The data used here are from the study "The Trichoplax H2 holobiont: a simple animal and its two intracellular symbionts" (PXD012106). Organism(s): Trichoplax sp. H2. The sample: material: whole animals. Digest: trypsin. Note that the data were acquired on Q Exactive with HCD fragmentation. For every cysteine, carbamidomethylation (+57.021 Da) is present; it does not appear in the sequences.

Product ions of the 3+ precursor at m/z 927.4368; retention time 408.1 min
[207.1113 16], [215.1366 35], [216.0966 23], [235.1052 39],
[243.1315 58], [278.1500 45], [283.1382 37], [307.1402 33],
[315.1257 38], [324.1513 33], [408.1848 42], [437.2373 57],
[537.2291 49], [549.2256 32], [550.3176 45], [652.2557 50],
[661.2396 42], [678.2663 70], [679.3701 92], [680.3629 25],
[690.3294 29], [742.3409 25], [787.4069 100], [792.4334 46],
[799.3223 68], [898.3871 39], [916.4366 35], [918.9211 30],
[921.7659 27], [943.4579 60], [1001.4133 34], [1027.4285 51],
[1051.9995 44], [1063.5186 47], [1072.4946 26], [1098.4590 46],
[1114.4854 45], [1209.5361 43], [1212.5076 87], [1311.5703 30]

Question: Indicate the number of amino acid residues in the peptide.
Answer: Residue count: 24.

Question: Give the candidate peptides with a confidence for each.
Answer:
1. YAENAEPPEIIELVNAEVFDETCK (confidence 99%)

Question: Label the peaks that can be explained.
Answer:
y10+: 1212.5076
b6+: 678.2663
y6+: 799.3223
internal EI: 243.1315
internal PPEI: 437.2373
y8+: 1027.4285
y5+: 652.2557
y4+: 537.2291
y9+: 1098.4590
b10+: 1114.4854
internal PPEII: 550.3176
y18++: 1051.9995
b6-NH3+: 661.2396
y3+: 408.1848
y7+: 898.3871
b2+: 235.1052
internal AEN: 315.1257
internal EI-CO: 215.1366
b9+: 1001.4133
internal EPP: 324.1513
y2+: 307.1402
b5+: 549.2256
y11+: 1311.5703
a2+: 207.1113